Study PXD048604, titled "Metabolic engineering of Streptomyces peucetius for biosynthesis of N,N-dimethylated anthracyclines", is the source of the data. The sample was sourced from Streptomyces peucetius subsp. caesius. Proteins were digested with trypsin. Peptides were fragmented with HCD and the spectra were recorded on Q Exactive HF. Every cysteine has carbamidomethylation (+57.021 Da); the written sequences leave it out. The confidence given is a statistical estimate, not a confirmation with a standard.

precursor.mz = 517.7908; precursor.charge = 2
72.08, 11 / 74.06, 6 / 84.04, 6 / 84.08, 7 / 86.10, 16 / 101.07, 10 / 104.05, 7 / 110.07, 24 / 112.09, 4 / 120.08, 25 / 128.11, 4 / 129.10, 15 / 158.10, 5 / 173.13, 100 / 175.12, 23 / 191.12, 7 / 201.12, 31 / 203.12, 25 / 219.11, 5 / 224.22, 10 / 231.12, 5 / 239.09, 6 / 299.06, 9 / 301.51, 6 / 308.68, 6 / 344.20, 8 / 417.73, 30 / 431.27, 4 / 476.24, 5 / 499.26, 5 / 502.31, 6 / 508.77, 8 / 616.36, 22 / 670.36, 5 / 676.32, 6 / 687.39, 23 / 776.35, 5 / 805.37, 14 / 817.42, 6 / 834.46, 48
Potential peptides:
#1 TVFANAQKR	very strong, 99%
Elemental formula: C45H75N15O13
Error: +0.2 ppm
Intensity explained: 69%
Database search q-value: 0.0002
Source protein: Ribonuclease J (rnj, A0ABY6IG02)
Organism: Streptomyces peucetius
Neutral mass: 1033.567 Da
Matched peaks: 175.12 = y1; 431.27 = y3; 502.31 = y4; 616.36 = y5; 308.68 = y5(2+); 687.39 = y6; 344.20 = y6(2+); 834.46 = y7; 417.73 = y7(2+); 201.12 = b2; 670.36 = y6-NH3; 817.42 = y7-NH3; 74.06 = a1; 173.13 = a2; 191.12 = int FA-CO; 219.11 = int FA; 72.08 = Imm-V; 84.04 = Imm-Q-NH3; 84.08 = Imm-K-NH3; 101.07 = Imm-Q; 112.09 = Imm-R-NH3; 120.08 = Imm-F